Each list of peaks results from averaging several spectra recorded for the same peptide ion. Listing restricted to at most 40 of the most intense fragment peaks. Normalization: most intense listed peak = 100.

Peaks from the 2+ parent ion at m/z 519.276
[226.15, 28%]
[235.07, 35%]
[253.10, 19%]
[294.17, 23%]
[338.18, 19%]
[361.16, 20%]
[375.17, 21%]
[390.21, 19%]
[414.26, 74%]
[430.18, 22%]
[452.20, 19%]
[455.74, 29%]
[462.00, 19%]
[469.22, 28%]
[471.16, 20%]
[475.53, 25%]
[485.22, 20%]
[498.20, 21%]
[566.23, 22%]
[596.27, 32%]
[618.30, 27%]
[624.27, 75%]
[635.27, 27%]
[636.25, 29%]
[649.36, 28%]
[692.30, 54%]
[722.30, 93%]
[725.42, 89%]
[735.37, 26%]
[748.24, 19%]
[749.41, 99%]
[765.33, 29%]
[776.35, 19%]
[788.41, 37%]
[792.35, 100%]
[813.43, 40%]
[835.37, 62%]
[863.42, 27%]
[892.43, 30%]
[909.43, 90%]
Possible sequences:
1. KC(+57.02)TAYPAVK, 99%
Molecular formula: C46H76N12O13S; Calculated monoisotopic mass: 1036.5376 Da; Explained intensity: 32%; Backbone bonds with an ion: 5 of 8; Order not shown by the fragments: T3-Y5, V8-K9
Labelled peaks:
m/z 414.26: y4
m/z 749.41: y7
m/z 909.43: y8
m/z 624.27: b5
m/z 361.16: b6^2
m/z 792.35: b7
m/z 596.27: a5

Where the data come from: The sample was sourced from Zea mays. Fragmentation was carried out by CID.